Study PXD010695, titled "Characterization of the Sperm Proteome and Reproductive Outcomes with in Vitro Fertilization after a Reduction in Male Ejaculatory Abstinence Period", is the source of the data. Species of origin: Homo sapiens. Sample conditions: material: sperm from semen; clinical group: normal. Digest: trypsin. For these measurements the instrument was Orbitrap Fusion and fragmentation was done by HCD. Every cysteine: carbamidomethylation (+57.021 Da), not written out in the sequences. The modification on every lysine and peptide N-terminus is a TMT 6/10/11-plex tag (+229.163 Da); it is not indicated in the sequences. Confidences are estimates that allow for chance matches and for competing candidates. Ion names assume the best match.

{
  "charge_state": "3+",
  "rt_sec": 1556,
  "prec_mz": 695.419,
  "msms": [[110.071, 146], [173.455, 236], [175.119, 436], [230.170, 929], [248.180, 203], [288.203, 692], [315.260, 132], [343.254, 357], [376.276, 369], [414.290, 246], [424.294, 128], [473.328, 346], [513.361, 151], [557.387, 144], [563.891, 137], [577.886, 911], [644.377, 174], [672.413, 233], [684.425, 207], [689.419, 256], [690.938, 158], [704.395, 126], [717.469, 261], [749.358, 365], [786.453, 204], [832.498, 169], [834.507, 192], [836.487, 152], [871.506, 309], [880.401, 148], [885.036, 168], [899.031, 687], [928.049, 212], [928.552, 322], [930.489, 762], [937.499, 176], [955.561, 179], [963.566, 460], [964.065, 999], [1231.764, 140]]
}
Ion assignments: y1+ at 175.119, cleaved tag at 230.170, y2+ at 288.203, a1+ at 315.260, b1+ at 343.254, b2+ at 414.290, b3+ at 513.361, b7++ at 577.886, y9++ at 644.377, b5+ at 684.425, parent-H2O+++ at 689.419, b9++ at 690.938, y6+ at 704.395, y12++ at 786.453, b12++ at 834.507, y14++ at 871.506, b13++ at 899.031, y8+ at 930.489
Top candidate: LAVGNIKPESLSEIR, 99%
Theoretical neutral mass: 2083.2407 Da | Intensity explained: 55% | Bond coverage: 10 of 14 | Neutral mass: 2083.235 Da | Order taken from the database: G4-N5, P8-E9, S10-S12